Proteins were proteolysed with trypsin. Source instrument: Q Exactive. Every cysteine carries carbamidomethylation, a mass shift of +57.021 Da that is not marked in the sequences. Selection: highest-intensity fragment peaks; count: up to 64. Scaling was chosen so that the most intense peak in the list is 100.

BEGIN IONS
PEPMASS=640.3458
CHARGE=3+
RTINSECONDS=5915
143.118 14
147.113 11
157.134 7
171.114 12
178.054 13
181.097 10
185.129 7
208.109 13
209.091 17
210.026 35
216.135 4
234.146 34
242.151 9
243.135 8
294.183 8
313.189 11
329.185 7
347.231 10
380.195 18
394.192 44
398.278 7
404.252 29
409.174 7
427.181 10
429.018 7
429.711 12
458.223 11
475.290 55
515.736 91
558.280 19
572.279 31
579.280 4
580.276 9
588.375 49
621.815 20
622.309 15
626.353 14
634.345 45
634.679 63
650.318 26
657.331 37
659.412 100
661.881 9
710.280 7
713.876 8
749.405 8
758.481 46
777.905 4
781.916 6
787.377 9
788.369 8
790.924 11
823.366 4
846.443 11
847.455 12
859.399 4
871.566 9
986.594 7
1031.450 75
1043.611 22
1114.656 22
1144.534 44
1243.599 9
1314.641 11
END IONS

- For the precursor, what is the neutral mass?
  1918.016 Da, from (m/z − 1.00728) × 3.

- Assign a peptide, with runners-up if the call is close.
  QPIEEAHAGDIVAIAGLSK
Conf.: 0.99
Could also be: none found

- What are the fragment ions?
  143.118 VA-CO internal
147.113 y1
157.134 AI-CO internal
171.114 VA internal
185.129 AI internal
208.109 b2-H2O
209.091 b2-NH3
216.135 y2-H2O
234.146 y2
242.151 IAG internal
243.135 IE internal
313.189 AIAG internal
329.185 AGLS internal
347.231 y3
394.192 b7-H2O 2+
404.252 y4
429.711 b8-H2O 2+
458.223 b9-H2O 2+
475.290 y5
515.736 b10-H2O 2+
572.279 b11-H2O 2+
579.280 b5-H2O
588.375 y6
621.815 b12-H2O 2+
622.309 b12-NH3 2+
634.345 precursor-H2O 3+
634.679 precursor-NH3 3+
650.318 b6-H2O
657.331 b13-H2O 2+
659.412 y7
661.881 y14 2+
713.876 b14-H2O 2+
758.481 y8
777.905 b16-H2O 2+
781.916 y16-H2O 2+
787.377 b7-H2O
788.369 b7-NH3
790.924 y16 2+
859.399 b8-NH3
871.566 y9
986.594 y10
1031.450 b10-NH3
1043.611 y11
1114.656 y12
1144.534 b11-NH3
1243.599 b12-NH3
1314.641 b13-NH3

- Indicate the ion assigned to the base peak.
  Assignment for m/z 659.412: y7, i.e. the last 7 residues (AIAGLSK), charge 1+.

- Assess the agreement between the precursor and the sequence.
  Referenced to the computed m/z of 640.3459, the error is -0.2 ppm.

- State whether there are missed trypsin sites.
  Zero missed sites.